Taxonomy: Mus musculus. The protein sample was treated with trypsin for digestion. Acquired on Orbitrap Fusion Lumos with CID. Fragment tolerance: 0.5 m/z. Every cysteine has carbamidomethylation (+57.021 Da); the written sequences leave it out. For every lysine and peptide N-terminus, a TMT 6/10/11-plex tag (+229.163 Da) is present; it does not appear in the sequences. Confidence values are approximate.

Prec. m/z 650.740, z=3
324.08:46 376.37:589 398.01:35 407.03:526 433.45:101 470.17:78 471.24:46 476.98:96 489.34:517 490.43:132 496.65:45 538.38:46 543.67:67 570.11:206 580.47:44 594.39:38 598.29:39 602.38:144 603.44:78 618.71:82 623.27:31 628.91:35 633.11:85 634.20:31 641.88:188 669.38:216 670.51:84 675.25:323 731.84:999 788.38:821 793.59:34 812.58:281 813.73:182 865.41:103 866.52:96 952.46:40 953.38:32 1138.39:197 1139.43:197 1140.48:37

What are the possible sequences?
PLTQPVSGEPLLLK 0.99

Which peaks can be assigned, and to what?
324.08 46 ?
376.37 589 y1
398.01 35 ?
407.03 526 y5^2
433.45 101 b6^2
470.17 78 ?
471.24 46 ?
476.98 96 b7^2
489.34 517 y2
490.43 132 y2+i
496.65 45 ?
538.38 46 ?
543.67 67 ?
570.11 206 b9^2
580.47 44 ?
594.39 38 ?
598.29 39 ?
602.38 144 y3
603.44 78 ?
618.71 82 b10^2
623.27 31 ?
628.91 35 ?
633.11 85 ?
634.20 31 ?
641.88 188 y10^2
669.38 216 b4
670.51 84 b4+i
675.25 323 b11^2
731.84 999 b12^2
788.38 821 b13^2
793.59 34 ?
812.58 281 y5
813.73 182 y5+i
865.41 103 b6
866.52 96 ?
952.46 40 b7
953.38 32 ?
1138.39 197 ?
1139.43 197 ?
1140.48 37 ?